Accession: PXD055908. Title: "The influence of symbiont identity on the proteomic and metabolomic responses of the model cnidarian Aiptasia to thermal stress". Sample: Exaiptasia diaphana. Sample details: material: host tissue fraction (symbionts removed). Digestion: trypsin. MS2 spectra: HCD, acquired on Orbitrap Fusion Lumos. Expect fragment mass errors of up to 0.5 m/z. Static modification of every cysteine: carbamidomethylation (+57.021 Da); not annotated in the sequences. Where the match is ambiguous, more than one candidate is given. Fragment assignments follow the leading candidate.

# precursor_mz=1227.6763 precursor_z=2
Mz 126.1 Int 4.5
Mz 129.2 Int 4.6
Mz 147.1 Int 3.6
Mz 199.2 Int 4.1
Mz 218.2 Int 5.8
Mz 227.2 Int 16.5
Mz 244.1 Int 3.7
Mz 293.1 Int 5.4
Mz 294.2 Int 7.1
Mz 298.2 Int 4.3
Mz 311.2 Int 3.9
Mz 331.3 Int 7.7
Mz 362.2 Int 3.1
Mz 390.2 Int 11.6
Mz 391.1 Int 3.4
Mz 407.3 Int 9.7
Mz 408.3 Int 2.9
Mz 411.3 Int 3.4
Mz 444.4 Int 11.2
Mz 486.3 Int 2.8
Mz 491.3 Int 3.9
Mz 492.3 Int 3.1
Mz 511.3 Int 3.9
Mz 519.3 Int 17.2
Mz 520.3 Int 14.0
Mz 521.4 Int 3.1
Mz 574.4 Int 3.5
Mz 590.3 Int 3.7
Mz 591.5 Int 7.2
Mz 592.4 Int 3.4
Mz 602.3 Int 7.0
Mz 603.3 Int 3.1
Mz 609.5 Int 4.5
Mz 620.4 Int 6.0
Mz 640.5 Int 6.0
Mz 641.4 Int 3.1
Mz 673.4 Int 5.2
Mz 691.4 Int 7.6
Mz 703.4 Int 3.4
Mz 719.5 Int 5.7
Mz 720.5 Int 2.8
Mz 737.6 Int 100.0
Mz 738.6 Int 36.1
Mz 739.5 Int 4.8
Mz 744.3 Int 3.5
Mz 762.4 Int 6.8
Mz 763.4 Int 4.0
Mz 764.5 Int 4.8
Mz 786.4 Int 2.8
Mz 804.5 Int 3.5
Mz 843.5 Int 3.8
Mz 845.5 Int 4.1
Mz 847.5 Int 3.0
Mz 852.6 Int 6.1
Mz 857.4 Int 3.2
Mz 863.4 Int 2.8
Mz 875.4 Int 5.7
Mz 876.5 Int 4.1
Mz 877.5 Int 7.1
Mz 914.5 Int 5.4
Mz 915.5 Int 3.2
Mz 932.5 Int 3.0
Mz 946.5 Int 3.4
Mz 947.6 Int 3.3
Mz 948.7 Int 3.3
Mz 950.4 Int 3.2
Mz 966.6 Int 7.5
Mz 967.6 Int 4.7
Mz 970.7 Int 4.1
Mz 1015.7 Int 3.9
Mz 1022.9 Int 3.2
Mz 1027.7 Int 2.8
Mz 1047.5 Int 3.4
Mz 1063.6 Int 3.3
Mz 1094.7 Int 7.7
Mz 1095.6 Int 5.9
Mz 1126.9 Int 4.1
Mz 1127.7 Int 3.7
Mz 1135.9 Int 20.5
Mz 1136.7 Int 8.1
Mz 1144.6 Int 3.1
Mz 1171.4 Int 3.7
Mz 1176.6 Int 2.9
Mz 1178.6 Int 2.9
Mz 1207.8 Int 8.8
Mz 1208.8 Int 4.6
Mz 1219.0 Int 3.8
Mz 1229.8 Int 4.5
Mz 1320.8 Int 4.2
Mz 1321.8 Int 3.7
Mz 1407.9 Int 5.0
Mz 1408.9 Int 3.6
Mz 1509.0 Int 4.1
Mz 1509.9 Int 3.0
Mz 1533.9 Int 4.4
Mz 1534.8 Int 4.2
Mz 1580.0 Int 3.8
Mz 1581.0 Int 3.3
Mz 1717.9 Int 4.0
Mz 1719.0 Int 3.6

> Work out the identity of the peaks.
y1+ +K at 147.1 | y2+ +A at 218.2 | y3+ +L at 331.3 | y4+ +L at 444.4 | y6+ +PV at 640.5 | y7+ +P at 737.6 | y8+ +D at 852.6 | y9+ +N at 966.6 | y10+ +K at 1094.7 | y11+ +L at 1207.8 | y12+ +L at 1320.8 | y13+ +S at 1407.9 | y14+ +T at 1509.0 | y15+ +A at 1580.0 | y21++ at 1135.9 | b4+ at 411.3 | b5+ +Y at 574.4 | b6+ +E at 703.4 | b7+ +T at 804.5 | b8+ +A at 875.4 | b9+ +A at 946.5 | b10+ +T at 1047.5 | b16+ at 1717.9 | y1-H2O+ at 129.2 | y7-H2O+ at 719.5 | y9-H2O+ at 948.7 | b7-H2O+ at 786.4 | b8-H2O+ at 857.4 | a8+ at 847.5 | y6+ isotope at 641.4 | y7+ isotope at 738.6 | y9+ isotope at 967.6 | y10+ isotope at 1095.6 | y11+ isotope at 1208.8 | y12+ isotope at 1321.8 | y13+ isotope at 1408.9 | y14+ isotope at 1509.9 | y15+ isotope at 1581.0 | b16+ isotope at 1719.0

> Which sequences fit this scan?
LAPEYETAATSLLKNDPPVLLAK
Estimated confidence: high

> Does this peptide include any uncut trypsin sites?
The peptide has 1, after K14.

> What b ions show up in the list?
b4, b5, b6, b7, b8, b9, b10 and b16.